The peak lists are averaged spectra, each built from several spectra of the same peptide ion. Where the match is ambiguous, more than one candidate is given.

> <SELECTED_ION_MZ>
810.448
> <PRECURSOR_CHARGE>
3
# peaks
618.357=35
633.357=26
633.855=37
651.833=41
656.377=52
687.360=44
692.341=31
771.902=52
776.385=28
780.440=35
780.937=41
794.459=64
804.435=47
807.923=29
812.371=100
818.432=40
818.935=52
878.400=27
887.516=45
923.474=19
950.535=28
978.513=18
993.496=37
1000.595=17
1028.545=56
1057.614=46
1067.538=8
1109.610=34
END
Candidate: GRPALWIPGTDHAGIATQLVVEK 90%
PTMs: none
Elemental formula: C110H177N31O31
Calculated monoisotopic mass: 2428.3227 Da
Intensity explained: 41%
Cleavages seen: 6 of 22
Order not fixed by the main ion series: G1-I7, P8-D11, H12-A13, A16-L19, V20-K23
Assigned peaks:
y8: 887.516
y9 +I: 1000.595
y10 +G: 1057.614
y12++ +HA: 633.357
y16++: 818.432
b7: 794.459
b15++: 771.902
b19++: 978.513
precursor-H2O+++: 804.435
y12++ isotope: 633.855
y16++ isotope: 818.935

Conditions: The sample under study is from Zea mays. These are CID spectra.